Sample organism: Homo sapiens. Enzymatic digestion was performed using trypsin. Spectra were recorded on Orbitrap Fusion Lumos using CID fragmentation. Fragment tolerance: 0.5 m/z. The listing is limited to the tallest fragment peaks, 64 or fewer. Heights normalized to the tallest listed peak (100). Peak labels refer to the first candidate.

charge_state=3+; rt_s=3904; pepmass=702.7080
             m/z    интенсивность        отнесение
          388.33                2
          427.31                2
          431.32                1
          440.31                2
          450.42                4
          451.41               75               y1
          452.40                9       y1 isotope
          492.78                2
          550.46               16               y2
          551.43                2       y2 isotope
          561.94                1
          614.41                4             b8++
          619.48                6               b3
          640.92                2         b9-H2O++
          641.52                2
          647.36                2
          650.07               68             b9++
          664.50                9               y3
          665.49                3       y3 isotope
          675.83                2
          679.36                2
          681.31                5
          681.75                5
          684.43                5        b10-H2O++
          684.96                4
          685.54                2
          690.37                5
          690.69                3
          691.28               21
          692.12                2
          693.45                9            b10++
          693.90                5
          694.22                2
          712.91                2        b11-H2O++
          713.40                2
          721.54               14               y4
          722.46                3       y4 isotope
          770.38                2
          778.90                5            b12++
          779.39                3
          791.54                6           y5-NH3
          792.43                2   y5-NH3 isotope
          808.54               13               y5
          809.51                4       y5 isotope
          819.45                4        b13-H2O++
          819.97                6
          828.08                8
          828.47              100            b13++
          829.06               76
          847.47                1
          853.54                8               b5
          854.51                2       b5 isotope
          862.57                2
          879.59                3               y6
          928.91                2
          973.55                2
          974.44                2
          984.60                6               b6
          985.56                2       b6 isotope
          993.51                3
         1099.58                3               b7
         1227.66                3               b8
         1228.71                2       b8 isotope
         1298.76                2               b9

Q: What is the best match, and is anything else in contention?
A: [TMTpro]-NSIAYMDQASGNVK[TMTpro]
Reliability: confident

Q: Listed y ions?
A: y1, y2, y3, y4, y5 and y6.